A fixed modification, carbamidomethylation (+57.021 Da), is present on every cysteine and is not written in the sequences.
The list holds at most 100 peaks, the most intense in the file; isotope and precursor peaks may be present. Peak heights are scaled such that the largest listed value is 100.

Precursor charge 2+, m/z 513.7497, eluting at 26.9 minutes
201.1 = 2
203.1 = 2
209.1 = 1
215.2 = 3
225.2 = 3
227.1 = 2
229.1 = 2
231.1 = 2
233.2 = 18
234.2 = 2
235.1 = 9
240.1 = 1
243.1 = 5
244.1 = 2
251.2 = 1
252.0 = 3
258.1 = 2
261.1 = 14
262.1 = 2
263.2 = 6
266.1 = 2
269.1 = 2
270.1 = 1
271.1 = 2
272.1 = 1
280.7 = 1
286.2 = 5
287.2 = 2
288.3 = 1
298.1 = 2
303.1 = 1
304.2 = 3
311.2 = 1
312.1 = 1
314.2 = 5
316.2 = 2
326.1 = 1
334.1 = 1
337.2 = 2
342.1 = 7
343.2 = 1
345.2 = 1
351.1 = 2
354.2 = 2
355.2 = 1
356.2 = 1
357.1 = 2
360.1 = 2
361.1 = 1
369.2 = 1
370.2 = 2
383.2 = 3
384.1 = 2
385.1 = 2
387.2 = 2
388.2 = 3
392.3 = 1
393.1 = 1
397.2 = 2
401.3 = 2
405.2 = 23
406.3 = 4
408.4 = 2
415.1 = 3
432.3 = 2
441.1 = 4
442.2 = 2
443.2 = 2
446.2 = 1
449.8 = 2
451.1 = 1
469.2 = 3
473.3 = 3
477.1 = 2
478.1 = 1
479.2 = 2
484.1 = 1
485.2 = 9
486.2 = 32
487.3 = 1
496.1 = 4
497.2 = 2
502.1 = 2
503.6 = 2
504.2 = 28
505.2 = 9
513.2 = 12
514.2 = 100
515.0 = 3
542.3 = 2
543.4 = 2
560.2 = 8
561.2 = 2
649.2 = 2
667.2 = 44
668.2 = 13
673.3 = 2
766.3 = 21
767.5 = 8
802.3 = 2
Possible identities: {"EMVYVTER": "99%"}
Calculated mass: 1025.4852 Da
Source protein: Transcriptional regulatory protein LevR (levR, P23914)
Location: 894-901
Measured neutral mass: 1025.485 Da
Order not shown by the fragments: E1-M2, E7-R8
Fragment annotation:
- 233.2: a2
- 243.1: b2-H2O
- 261.1: b2
- 286.2: y2-H2O
- 304.2: y2
- 342.1: b3-H2O
- 360.1: b3
- 387.2: y3-H2O
- 405.2: y3
- 406.3: y3 iso1
- 504.2: y4
- 505.2: y4 iso1
- 667.2: y5
- 668.2: y5 iso1
- 766.3: y6
- 767.5: y6 iso1

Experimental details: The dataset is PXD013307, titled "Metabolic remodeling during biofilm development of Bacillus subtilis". Taxonomy: Bacillus subtilis subsp. subtilis NCIB 3610 = ATCC 6051 = DSM 10. The sample: strain: NCIB 3610; material: pellicle biofilm cells; time: 32 h. Proteins were digested with trypsin. Frag. method: HCD. Fragment m/z values are accurate only to about 0.5.